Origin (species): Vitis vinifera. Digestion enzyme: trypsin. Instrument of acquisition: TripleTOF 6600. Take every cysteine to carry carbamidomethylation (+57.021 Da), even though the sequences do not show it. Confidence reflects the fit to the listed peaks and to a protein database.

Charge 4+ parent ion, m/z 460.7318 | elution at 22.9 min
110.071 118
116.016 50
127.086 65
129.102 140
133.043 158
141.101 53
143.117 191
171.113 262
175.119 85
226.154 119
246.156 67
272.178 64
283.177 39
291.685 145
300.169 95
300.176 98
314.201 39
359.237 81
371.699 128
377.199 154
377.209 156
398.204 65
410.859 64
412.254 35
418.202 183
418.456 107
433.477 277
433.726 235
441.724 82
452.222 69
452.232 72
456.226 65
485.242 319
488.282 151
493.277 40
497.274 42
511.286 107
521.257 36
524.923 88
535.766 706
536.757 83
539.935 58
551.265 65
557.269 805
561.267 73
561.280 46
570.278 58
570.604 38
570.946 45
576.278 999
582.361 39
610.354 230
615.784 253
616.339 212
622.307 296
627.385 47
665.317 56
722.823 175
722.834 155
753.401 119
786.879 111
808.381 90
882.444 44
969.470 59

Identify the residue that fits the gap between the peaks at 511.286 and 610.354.
The residue mass of valine (V) is 99.068, which matches the gap of 99.068.

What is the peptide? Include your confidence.
LGPKDVCTSEHQELAR 0.99

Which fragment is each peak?
175.119 (y1), 246.156 (y2), 359.237 (y3), 488.282 (y4), 616.339 (y5), 753.401 (y6), 377.199 (y6++), 882.444 (y7), 441.724 (y7++), 969.470 (y8), 485.242 (y8++), 535.766 (y9++), 615.784 (y10++), 410.859 (y10+++), 665.317 (y11++), 722.823 (y12++), 786.879 (y13++), 524.923 (y13+++), 557.269 (y14+++), 418.202 (y14++++), 576.278 (y15+++), 171.113 (b2), 511.286 (b5), 610.354 (b6), 493.277 (b5-H2O), 143.117 (a2), 582.361 (a6), 456.226 (p-H2O++++), 226.154 (PK internal), 283.177 (GPK internal), 398.204 (GPKD internal), 110.071 (imm(H)), 133.043 (imm(C(cam))), 418.456 (y14++++ iso1)